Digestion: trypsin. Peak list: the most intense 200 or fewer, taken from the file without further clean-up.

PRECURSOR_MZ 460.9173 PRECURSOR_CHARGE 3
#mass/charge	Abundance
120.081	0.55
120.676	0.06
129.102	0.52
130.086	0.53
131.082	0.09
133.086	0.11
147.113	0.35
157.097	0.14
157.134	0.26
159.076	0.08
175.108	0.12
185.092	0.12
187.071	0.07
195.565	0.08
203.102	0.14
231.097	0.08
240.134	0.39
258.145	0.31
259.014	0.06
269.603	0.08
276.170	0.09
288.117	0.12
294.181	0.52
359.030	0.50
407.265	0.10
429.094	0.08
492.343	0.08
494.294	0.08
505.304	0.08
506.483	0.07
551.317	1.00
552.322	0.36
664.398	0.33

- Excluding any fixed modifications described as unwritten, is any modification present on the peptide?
  No, none to report.

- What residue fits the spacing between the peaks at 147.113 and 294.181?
  For a gap of 147.068, the match is phenylalanine (F), with residue mass 147.068.

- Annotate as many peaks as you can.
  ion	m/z
y1	147.113
y2	294.181
y3	407.265
y4	494.294
y5	551.317
y6	664.398
b2	203.102
y1-H2O	129.102
y1-NH3	130.086
y2-H2O	276.170
b2-H2O	185.092
a2	175.108
internal AS-CO	131.082
internal GV	157.097
internal AS	159.076
internal EG	187.071
internal TE	231.097
internal VAS-H2O	240.134
internal VAS	258.145
internal TEG	288.117
F immonium	120.081
y5 M+1	552.322

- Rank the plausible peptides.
    TTEGVASAIGSIFK (99%)